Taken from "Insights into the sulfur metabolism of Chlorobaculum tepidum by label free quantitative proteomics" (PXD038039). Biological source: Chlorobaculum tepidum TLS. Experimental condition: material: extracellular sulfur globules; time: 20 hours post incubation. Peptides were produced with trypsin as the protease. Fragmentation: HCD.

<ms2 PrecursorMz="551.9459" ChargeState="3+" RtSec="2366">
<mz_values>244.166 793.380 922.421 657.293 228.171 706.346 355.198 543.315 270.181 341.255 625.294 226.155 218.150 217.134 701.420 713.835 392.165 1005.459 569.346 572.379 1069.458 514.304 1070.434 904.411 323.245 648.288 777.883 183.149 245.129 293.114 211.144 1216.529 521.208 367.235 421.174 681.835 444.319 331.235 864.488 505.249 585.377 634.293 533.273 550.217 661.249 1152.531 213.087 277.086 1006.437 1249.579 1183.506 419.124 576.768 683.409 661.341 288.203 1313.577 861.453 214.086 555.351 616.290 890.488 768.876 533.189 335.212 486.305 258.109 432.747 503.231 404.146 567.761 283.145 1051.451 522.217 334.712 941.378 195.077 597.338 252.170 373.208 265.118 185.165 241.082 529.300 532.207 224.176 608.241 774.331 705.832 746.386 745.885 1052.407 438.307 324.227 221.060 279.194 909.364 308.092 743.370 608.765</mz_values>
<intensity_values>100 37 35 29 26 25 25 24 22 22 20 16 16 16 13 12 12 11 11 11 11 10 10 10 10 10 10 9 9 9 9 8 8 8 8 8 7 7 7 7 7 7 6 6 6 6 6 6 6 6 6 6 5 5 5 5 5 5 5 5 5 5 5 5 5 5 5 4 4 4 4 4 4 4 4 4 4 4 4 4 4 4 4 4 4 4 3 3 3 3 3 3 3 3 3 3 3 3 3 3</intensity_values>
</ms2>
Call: VKLPFM[Oxidation]ESM[Dioxidation]GLEPK (90%)
Modifications: oxidation on M6 and dioxidation on M9; Chemical formula: C73H120N16O23S2; Calculated mass: 1652.8154 Da; Bond coverage: 11 of 13; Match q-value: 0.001; Observed mass: 1652.816 Da
Assignments:
b2-NH3 211.14
internal-PF-CO 217.13
internal-M[Dioxidation]G 221.06
y2-H2O 226.16
b2 228.17
y2 244.17
internal-PF 245.13
internal-M[Oxidation]E 277.09
internal-SM[Dioxidation]G 308.09
b3-H2O 323.25
b3-NH3 324.23
b3 341.26
y3-H2O 355.20
y3 373.21
internal-PFM[Oxidation] 392.17
internal-SM[Dioxidation]GL 421.17
b4 438.31
internal-KLPF 486.31
internal-LPFM[Oxidation] 505.25
internal-PFM[Oxidation]E 521.21
y5 543.32
y10-CH4SO++ 576.77
b5 585.38
internal-PFM[Oxidation]ES 608.24
y10++ 608.77
y11-CH4SO++ 625.29
y11-H2O++ 648.29
y11++ 657.29
y12-CH4SO++ 681.84
b12++ 705.83
y6 706.35
y12++ 713.84
y13-CH4SO++ 745.89
y13-CH4SO++ iso1 746.39
y13-H2O++ 768.88
y13++ 777.88
y7 793.38
b7 861.45
y8-H2O 904.41
y8 922.42
y9-CH4SO 1005.46
y9-H2O 1051.45
y9 1069.46
y10-CH4SO 1152.53
y10 1216.53
y11-CH4SO 1249.58
y11 1313.58